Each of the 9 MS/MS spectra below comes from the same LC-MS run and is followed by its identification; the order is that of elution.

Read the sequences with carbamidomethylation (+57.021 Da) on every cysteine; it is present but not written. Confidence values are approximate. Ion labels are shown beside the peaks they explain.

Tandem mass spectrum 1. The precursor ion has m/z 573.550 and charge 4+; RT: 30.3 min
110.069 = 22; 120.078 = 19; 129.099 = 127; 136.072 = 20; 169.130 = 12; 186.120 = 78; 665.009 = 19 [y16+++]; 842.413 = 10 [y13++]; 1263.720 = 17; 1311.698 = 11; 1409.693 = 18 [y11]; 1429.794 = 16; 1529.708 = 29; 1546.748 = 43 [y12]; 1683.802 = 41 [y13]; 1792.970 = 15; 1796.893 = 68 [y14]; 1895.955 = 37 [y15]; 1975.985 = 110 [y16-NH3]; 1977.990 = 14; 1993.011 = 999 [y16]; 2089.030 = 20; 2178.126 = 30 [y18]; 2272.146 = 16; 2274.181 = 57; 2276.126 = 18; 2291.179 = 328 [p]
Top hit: (+42.01)-AGKPVLHHFNARGRMECIR [0.90]
Formula: C98H159N35O25S2
Monoisotopic mass: 2290.1688 Da

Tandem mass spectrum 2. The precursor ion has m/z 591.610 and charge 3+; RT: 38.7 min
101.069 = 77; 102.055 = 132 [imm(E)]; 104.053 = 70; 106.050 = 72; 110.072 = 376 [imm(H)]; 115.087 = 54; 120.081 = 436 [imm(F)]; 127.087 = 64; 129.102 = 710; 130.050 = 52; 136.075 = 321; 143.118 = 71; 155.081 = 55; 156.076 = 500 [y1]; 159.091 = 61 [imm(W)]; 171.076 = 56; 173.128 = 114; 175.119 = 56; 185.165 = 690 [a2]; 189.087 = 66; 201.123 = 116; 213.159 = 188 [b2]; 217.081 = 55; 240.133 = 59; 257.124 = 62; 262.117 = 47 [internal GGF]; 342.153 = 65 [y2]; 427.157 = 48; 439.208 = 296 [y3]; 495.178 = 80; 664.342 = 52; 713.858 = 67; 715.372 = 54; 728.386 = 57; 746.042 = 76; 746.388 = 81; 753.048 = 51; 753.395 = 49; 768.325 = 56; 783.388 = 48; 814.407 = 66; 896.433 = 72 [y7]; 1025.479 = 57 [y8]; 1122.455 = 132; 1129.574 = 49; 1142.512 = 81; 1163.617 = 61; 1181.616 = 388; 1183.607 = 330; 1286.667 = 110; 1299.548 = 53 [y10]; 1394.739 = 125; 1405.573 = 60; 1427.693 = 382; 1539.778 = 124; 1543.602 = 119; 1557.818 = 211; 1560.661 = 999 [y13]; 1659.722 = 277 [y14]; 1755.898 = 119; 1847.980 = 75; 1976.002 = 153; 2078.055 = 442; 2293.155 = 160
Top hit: IVGGFNCEKNSQPWH [0.99]
Formula: C78H113N23O23S
Monoisotopic mass: 1771.8100 Da

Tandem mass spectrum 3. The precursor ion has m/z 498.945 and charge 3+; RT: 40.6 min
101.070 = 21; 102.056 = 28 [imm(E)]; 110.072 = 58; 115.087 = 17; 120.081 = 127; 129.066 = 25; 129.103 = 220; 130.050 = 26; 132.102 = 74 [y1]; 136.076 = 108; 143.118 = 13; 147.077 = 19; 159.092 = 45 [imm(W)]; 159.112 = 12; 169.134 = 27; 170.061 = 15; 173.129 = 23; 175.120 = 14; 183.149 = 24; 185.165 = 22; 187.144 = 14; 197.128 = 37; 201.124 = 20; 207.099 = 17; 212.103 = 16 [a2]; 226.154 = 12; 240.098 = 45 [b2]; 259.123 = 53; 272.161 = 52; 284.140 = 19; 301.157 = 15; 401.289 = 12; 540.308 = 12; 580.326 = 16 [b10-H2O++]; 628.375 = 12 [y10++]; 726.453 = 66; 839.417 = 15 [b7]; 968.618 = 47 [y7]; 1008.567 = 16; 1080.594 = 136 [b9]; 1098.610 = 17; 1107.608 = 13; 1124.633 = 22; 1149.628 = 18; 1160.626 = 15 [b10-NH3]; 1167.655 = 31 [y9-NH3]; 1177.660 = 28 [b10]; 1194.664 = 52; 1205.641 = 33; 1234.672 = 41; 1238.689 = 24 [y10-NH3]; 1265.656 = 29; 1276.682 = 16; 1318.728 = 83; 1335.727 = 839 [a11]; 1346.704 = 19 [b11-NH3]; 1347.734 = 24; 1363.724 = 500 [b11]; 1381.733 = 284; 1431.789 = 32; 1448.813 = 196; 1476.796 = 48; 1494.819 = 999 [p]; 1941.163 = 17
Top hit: (-17.03)-QQASERRLKPWL [0.99]
Formula: C67H107N21O18
Monoisotopic mass: 1493.8103 Da
Protein's organism: Mus musculus

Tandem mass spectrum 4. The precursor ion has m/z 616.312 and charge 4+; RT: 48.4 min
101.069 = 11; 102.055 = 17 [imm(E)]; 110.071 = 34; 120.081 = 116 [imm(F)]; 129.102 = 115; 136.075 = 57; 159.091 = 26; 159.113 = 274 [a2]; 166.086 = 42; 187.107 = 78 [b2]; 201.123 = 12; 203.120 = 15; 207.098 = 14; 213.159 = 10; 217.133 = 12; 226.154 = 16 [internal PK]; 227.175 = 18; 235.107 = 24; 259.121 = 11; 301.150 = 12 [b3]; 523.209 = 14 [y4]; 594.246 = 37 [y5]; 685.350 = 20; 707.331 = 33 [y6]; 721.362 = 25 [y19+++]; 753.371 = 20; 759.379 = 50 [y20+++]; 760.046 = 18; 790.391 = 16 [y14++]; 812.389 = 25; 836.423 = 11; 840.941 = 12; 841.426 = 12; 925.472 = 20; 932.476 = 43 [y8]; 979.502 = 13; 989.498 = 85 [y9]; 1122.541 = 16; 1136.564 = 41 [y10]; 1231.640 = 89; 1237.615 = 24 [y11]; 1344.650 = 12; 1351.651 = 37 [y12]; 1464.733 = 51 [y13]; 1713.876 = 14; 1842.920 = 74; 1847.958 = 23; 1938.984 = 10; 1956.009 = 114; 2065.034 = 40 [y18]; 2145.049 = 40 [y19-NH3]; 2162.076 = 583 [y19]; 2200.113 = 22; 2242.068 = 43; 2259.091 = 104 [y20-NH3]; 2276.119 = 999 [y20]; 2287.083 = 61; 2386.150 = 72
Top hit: SVNPTRVEDLNTFGPKIAGMCR [0.99]
Formula: C104H172N32O33S2
Monoisotopic mass: 2461.2206 Da
Protein's organism: Mus musculus

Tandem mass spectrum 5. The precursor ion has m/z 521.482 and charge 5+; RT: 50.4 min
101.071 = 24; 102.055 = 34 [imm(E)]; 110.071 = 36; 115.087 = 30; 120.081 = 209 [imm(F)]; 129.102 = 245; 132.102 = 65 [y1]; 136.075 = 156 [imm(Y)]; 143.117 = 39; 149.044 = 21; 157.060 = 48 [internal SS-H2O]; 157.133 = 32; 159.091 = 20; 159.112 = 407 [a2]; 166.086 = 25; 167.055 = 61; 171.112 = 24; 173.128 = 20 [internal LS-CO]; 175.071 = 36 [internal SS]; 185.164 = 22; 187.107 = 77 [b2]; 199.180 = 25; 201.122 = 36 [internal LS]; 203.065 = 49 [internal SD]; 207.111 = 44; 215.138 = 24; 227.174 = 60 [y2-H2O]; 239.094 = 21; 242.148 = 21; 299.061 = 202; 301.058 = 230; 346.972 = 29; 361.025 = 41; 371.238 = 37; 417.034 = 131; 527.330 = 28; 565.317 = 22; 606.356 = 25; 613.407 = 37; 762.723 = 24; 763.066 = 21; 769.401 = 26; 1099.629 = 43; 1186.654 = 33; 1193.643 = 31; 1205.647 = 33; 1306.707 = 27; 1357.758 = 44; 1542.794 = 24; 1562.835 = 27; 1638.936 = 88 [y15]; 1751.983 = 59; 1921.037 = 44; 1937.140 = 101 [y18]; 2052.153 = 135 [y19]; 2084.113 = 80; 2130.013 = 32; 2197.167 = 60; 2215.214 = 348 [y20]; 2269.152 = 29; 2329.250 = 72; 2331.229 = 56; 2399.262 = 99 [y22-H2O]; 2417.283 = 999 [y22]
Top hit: SVSDYDGKLSSFKRAAEGFKGKIL [0.90]
Formula: C117H187N31O36
Monoisotopic mass: 2602.3755 Da
Protein's organism: Mus musculus

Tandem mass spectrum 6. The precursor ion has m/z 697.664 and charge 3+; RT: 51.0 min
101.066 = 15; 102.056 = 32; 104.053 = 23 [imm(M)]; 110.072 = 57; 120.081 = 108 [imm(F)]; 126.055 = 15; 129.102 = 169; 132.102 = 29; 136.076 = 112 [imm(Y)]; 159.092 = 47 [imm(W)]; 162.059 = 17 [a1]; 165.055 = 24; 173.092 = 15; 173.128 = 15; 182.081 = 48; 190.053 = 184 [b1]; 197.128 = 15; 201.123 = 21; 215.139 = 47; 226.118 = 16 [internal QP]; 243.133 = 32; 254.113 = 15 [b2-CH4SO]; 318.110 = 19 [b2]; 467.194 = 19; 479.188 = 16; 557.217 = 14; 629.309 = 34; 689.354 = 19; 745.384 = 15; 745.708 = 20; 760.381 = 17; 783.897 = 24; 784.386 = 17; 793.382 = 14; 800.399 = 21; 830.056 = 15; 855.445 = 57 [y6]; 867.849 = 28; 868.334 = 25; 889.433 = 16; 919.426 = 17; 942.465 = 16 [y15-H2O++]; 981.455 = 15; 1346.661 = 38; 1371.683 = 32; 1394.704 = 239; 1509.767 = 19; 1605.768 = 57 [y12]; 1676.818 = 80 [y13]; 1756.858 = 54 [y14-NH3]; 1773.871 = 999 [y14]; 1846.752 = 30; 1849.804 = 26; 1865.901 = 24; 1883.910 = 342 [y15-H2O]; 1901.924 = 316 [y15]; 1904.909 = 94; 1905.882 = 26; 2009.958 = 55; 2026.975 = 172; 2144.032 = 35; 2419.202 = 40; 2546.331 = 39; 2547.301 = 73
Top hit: (+42.01)-M(+15.99)QPASAKWYDRRDYVF [0.90]
Formula: C95H135N25O27S
Monoisotopic mass: 2089.9680 Da
Protein's organism: Mus musculus

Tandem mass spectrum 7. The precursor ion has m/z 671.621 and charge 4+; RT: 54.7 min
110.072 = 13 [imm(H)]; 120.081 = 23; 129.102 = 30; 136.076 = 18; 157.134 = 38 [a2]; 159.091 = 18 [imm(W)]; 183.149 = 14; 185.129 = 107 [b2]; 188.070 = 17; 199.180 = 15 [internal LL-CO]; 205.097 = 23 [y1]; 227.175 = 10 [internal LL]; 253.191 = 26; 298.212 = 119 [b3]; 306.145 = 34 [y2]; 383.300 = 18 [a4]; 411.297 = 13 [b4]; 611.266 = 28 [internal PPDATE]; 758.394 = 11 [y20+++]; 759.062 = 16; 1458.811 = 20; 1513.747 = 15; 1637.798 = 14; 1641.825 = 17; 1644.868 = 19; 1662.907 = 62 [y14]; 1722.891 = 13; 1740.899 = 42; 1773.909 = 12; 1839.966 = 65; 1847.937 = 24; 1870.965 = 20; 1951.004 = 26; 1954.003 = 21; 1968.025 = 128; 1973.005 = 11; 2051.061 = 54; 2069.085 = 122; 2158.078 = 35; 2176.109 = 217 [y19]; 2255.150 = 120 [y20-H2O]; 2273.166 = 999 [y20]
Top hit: LALLPPDATEPHGQLVRDKVVQTW [0.90]
Formula: C122H195N33O35
Monoisotopic mass: 2682.4493 Da
Protein's organism: Mus musculus

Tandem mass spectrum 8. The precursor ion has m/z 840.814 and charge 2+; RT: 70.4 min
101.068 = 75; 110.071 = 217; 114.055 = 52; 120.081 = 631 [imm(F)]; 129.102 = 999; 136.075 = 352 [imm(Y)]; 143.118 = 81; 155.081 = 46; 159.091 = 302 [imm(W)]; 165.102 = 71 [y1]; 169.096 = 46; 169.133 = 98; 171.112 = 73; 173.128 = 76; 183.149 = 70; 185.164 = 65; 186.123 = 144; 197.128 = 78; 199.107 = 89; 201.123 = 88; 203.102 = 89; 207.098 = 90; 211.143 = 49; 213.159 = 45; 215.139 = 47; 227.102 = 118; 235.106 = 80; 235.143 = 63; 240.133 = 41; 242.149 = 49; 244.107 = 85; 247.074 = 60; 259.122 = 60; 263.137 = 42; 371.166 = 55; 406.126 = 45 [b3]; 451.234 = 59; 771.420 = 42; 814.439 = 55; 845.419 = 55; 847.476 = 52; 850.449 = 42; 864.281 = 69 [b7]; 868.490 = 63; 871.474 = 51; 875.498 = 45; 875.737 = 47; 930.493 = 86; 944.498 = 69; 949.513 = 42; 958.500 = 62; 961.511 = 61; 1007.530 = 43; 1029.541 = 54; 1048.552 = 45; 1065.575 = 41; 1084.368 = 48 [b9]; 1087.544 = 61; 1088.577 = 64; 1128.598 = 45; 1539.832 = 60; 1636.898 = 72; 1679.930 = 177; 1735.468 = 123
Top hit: M(+15.99)EEEEEAYGWMDF-(-0.98) [0.90]
Formula: C73H97N15O27S2
Monoisotopic mass: 1679.6120 Da
Protein's organism: Mus musculus

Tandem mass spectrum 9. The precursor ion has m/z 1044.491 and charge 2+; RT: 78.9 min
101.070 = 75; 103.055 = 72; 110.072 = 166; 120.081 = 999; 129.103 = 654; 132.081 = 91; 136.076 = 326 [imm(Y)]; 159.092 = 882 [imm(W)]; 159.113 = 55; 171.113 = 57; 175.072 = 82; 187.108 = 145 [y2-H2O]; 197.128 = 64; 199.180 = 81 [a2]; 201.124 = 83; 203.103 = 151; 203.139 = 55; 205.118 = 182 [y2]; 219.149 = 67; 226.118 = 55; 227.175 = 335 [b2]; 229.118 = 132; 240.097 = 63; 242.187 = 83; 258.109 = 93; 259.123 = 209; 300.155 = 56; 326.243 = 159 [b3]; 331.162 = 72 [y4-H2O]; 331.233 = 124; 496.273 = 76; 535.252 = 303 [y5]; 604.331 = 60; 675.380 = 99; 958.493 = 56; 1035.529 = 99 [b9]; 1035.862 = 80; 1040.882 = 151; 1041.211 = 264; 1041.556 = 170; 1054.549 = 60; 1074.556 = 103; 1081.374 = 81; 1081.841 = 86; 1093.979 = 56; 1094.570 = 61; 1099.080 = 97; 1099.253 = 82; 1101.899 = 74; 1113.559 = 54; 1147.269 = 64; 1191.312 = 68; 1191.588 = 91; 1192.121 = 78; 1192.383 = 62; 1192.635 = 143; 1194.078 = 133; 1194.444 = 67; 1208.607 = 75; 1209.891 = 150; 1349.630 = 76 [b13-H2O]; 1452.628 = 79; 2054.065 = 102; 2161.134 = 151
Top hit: LLVVDYATCSSASWWGSSV [0.90]
Formula: C94H138N22O30S
Monoisotopic mass: 2086.9670 Da
Protein's organism: Mus musculus

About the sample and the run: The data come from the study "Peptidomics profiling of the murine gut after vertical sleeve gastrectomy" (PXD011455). The sample originates from Mus musculus. The study asks whether raised plasma GLP-1 and PYY after bariatric surgery come from changes in gut hormone production. Peptides were profiled in stomach, intestinal regions and pancreas of mice after vertical sleeve gastrectomy or sham surgery. Conditions of this sample: extract: 80% acetonitrile supernatant, HLB solid phase extraction, reduced and alkylated peptides. No enzymatic digestion preceded the measurement of these peptides. Spectrometer: Q Exactive.